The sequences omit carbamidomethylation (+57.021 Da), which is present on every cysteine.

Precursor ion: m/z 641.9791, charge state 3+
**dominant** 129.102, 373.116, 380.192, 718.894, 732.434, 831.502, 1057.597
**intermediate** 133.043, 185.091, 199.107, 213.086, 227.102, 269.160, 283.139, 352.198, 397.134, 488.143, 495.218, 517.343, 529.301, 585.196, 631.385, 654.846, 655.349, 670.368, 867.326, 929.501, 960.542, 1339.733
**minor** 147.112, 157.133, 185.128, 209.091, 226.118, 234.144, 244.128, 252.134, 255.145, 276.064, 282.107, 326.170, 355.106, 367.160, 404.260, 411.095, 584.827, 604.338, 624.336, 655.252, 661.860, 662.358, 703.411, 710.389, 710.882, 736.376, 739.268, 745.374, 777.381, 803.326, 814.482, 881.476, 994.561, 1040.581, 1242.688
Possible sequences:
1. DPCDPPGQPEVTNITRK [high]
Mods: only the fixed ones | Elemental formula: C80H130N24O29S | Error: -0.1 ppm | Matched intensity: 77% | Measured neutral mass: 1922.915 Da
Explained peaks: 718.894 (y13^2), 1057.597 (y9), 732.434 (y6), 129.102 (y1-18), 373.116 (b3), 380.192 (internal-PPGQ), 831.502 (y7), 185.091 (a2), 529.301 (y9^2), 488.143 (b4), 585.196 (b5), 283.139 (internal-PGQ), 227.102 (internal-PE), 670.368 (y12^2), 213.086 (b2), 867.326 (b8), 199.107 (internal-PE-28), 133.043 (imm C(cam)), 631.385 (y5), 960.542 (y8), 517.343 (y4), 1339.733 (y12), 326.170 (internal-PEV), 739.268 (b7), 226.118 (internal-QP), 404.260 (y3), 276.064 (internal-CD), 252.134 (internal-PPG), 355.106 (b3-18), 367.160 (internal-DPPG), 662.358 (y12-17^2 isotope), 661.860 (y12-17^2), 147.112 (y1), 814.482 (y7-17), 209.091 (internal-PE-18)

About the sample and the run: The sample is from Homo sapiens. Proteolysis was carried out with trypsin. Fragmentation = HCD.